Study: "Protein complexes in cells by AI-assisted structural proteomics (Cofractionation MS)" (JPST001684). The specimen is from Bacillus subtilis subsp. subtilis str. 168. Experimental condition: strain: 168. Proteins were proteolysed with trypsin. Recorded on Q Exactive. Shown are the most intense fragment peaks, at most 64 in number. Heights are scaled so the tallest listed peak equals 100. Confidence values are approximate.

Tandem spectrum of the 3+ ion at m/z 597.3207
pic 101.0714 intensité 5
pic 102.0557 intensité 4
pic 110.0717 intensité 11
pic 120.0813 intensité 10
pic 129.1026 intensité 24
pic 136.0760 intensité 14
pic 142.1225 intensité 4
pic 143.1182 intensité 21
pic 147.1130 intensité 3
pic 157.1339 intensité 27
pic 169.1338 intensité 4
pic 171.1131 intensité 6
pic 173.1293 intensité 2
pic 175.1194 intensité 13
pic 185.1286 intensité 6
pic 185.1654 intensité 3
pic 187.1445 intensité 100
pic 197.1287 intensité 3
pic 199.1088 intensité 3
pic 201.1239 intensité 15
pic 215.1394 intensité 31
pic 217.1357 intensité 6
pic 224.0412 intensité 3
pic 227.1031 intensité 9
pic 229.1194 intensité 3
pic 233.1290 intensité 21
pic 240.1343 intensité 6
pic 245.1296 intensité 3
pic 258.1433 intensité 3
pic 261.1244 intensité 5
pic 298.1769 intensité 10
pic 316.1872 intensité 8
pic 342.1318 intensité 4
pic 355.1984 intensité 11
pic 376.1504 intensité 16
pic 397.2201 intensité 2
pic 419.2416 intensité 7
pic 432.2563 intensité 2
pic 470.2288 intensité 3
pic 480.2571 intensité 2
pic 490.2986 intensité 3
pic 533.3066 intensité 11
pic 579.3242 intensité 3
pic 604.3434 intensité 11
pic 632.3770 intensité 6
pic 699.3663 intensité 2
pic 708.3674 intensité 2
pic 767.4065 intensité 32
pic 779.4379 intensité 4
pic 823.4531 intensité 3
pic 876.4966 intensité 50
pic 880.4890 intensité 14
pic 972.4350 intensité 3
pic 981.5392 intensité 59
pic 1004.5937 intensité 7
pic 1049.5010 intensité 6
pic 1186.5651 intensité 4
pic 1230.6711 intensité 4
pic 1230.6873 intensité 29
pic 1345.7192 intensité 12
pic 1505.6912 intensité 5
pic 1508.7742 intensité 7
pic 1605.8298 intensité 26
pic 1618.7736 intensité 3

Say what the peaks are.
175.12 y(1) +R, 432.26 y(4) +SGI, 533.31 y(5) +T, 632.38 y(6) +V, 779.44 y(7) +F, 876.50 y(8) +P, 1004.59 y(9) +K, 1230.69 y(11) +PE, 1345.72 y(12) +D, 1508.77 y(13) +Y, 1605.83 y(14) +P, 185.13 b(2) +AI, 157.13 a(2), 240.13 SGI-H2O internal, 258.14 SGI internal, 342.13 DPE internal, 355.20 PEK internal, 376.15 PYD internal, 470.23 DPEK internal, 102.06 imm(E), 120.08 imm(F), 136.08 imm(Y)

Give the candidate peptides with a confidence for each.
1. AIPYDPEKPFVTSGIR, 99%

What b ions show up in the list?
b2.